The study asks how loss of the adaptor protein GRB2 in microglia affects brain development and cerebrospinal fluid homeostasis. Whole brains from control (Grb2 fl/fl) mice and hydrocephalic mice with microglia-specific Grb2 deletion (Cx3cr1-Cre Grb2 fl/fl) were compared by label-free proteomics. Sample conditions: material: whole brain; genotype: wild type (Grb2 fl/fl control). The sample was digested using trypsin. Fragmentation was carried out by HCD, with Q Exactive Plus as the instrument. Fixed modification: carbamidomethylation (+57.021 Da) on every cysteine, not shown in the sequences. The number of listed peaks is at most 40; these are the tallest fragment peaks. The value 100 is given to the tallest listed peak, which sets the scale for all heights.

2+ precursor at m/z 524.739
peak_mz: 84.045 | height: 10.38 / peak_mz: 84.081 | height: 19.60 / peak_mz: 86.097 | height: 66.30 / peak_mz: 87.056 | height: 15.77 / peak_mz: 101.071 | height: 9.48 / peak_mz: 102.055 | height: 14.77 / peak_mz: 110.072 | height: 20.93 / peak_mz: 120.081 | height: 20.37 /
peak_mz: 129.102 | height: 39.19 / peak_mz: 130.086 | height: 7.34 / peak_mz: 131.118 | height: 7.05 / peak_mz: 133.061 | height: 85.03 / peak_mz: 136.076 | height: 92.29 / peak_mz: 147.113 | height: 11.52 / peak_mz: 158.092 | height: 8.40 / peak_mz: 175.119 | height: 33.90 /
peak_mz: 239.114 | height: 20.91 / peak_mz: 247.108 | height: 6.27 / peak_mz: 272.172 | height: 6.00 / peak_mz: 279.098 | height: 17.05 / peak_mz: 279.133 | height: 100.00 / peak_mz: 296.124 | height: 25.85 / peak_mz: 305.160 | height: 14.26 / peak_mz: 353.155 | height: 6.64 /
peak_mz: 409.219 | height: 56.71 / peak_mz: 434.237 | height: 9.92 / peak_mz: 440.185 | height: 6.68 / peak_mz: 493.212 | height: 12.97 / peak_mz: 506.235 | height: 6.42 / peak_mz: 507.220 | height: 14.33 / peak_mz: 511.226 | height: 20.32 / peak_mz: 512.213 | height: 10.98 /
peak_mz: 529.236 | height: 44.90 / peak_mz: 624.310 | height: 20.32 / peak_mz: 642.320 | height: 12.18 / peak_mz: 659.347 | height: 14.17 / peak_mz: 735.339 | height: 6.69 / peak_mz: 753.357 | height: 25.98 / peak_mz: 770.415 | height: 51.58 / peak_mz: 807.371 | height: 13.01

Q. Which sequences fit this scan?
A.
1) THNSALEYN (99%)

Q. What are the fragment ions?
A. {"y1": 133.06, "y2": 296.12, "b2": 239.11, "b3": 353.16, "b4": 440.19, "b5": 511.23, "b6": 624.31, "b7": 753.36, "y2-17": 279.10, "b5-18": 493.21, "b5-18^2": 247.11, "b7-18": 735.34, "imm E-18": 84.05, "imm L/I": 86.10, "imm N": 87.06, "imm E": 102.06, "imm H": 110.07, "imm Y": 136.08}

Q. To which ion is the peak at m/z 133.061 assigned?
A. Assignment for m/z 133.061: y1, i.e. the last residue (N), charge 1+.

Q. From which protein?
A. Dihydropyrimidinase-related protein 2 (Dpysl2, O08553), residues 424 to 432.

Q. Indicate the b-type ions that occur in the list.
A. b2, b3, b4, b5, b6 and b7.

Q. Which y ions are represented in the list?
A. y1 and y2.